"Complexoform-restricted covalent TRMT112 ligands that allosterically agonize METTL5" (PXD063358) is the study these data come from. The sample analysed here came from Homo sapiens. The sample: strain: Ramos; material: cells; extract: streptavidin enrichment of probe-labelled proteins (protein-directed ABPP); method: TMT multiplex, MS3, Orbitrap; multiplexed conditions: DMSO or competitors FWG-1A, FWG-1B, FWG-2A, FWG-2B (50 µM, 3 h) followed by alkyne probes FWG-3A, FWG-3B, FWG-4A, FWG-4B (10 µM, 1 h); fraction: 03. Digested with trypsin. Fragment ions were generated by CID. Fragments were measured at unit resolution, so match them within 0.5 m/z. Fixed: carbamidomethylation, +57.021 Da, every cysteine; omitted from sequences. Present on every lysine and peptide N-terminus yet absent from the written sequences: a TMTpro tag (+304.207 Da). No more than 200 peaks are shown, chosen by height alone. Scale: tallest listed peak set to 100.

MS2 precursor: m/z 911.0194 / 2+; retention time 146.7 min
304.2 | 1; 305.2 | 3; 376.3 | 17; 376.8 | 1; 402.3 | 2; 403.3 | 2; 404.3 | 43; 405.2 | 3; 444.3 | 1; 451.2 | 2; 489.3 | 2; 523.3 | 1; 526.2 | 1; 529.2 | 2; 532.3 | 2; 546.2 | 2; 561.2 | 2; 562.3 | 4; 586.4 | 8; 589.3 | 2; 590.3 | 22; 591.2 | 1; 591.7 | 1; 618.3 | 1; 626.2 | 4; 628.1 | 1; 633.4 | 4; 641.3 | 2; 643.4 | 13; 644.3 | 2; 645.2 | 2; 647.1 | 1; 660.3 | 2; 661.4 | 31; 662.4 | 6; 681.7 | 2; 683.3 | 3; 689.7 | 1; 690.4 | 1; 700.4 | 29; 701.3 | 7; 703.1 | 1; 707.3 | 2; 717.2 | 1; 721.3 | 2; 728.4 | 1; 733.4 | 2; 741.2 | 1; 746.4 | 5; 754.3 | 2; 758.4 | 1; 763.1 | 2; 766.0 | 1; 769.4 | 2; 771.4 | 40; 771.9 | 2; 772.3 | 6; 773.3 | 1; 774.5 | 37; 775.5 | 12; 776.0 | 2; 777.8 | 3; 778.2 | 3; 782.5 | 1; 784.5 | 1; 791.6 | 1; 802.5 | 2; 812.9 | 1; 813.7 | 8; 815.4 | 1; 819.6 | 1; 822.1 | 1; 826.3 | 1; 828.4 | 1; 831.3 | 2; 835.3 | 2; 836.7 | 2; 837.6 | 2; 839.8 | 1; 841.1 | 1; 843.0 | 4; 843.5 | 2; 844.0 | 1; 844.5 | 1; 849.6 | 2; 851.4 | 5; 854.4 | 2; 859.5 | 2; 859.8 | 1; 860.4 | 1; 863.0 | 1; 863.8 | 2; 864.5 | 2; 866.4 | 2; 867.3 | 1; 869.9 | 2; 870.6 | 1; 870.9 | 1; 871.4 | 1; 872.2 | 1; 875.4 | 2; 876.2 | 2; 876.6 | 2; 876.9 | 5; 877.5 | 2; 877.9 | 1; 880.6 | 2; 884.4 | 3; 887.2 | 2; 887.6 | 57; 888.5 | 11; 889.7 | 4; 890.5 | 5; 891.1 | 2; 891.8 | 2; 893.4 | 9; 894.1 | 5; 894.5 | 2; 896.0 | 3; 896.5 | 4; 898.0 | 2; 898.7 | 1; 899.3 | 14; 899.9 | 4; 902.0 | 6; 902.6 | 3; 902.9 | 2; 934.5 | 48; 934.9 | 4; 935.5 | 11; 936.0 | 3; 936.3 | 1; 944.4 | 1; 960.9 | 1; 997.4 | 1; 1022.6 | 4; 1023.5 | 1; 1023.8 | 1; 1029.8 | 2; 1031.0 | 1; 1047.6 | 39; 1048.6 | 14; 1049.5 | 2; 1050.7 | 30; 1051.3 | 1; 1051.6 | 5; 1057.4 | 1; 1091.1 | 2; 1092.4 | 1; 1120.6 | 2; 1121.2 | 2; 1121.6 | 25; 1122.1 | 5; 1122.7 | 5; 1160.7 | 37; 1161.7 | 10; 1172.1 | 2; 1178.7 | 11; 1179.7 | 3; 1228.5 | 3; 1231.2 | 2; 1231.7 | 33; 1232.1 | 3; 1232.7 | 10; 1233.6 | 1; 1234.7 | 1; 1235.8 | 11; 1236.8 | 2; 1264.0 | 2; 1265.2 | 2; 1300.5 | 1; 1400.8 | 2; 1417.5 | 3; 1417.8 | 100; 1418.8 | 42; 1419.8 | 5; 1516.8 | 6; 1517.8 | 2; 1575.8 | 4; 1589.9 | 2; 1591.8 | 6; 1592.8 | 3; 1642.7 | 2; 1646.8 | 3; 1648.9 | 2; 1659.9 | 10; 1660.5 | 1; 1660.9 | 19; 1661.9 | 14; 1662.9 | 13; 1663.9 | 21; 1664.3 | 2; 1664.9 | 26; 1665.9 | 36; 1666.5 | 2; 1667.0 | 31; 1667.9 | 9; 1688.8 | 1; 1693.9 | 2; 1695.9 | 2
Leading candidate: VWALLYAGGPSGVAR
Probability: 0.99
Molecular formula: C79[13C]7H134N20[15N]2O21; Theoretical neutral mass: 1820.0269 Da; Precursor mass error: -1.5 ppm; Matched intensity: 59%; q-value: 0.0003
Peaks accounted for: 402.3: y4 | 586.4: y6 | 700.4: y8 | 771.4: y9 | 934.5: y10 | 1047.6: y11 | 1160.7: y12 | 1231.7: y13 | 1417.8: y14 | 404.3: b1 | 590.3: b2 | 661.4: b3 | 774.5: b4 | 887.6: b5 | 1050.7: b6 | 1121.6: b7 | 1178.7: b8 | 1235.8: b9 | 1419.8: b11 | 1575.8: b13 | 1646.8: b14 | 683.3: y8-17 | 754.3: y9-17 | 376.3: a1 | 633.4: a3 | 746.4: a4 | 1022.6: a6 | 643.4: y7 or b3-18 | 405.2: b1 iso1 | 591.2: b2 iso1 | 662.4: b3 iso1 | 701.3: y8 iso1 | 775.5: b4 iso1 | 888.5: b5 iso1 | 1048.6: y11 iso1 | 1161.7: y12 iso1 | 1179.7: b8 iso1 | 1236.8: b9 iso1 | 1418.8: y14 iso1